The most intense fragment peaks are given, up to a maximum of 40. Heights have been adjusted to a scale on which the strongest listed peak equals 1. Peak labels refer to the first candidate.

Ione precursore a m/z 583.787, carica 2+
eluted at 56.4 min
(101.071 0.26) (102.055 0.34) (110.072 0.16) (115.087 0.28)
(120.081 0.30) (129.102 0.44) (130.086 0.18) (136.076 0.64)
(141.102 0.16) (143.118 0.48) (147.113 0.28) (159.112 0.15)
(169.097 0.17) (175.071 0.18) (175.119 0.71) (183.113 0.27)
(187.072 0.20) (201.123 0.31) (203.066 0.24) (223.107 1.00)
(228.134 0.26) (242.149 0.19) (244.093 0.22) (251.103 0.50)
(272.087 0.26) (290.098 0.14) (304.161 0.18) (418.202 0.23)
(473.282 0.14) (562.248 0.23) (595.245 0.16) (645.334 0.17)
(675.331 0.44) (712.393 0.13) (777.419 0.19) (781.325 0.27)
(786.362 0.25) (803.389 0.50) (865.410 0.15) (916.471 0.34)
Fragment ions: [(175.119, "y1"), (304.161, "y2"), (562.248, "y4"), (675.331, "y5"), (803.389, "y6"), (916.471, "y7"), (251.103, "b2"), (786.362, "y6-NH3"), (223.107, "a2"), (242.149, "int(IQ)"), (101.071, "imm(Q)"), (102.055, "imm(E)"), (136.076, "imm(Y)")]
Leading candidate: SYIQLEEER
Match confidence: near certain
PTMs: none | Intensity explained: 48% | Bonds covered: 6 of 8 | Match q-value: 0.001 | Organism: Chlorella vulgaris | Observed mass: 1165.559 Da

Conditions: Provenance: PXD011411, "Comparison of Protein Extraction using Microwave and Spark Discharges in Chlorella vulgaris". The sample analysed here came from Chlorella vulgaris. Conditions of this sample: material: whole cells; treatment: spark discharge; extract: pellet; time: directly processed. Digestion was done with trypsin. For these measurements the instrument was Q Exactive and fragmentation was done by HCD.